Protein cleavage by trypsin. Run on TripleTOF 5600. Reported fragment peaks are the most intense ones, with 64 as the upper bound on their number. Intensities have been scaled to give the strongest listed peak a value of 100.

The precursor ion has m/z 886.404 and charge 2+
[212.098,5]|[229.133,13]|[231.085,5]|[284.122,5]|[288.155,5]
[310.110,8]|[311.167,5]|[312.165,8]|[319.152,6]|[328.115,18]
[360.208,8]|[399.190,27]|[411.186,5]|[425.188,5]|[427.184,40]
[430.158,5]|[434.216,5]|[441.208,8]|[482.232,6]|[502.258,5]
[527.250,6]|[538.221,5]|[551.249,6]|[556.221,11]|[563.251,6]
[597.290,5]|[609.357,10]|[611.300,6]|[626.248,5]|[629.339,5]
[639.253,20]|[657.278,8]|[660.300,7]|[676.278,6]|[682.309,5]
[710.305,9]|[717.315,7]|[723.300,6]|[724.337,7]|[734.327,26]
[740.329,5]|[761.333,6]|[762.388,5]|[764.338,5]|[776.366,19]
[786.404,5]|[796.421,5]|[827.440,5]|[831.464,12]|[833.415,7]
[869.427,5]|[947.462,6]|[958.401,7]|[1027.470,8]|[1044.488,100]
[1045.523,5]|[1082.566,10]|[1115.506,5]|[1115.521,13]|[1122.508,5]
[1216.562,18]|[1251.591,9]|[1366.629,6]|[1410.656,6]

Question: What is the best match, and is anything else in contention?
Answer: [-17.0265]-QSEVETAPNVGNEESAK (high, 99%)

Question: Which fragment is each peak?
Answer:
y3-NH3 288.155
int PNV 311.167
b3 328.115
b4 427.184
y4 434.216
int PNVGN 482.232
b5-H2O 538.221
b5 556.221
b6-H2O 639.253
b6 657.278
b7-H2O 710.305
y7-NH3 717.315
y7 734.327
y8 833.415
y9 947.462
y10-NH3 1027.470
y10 1044.488
y11 1115.521
y12 1216.562

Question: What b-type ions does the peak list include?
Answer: b3, b4, b5 and b6.

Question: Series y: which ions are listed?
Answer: y4, y7, y8, y9, y10, y11 and y12.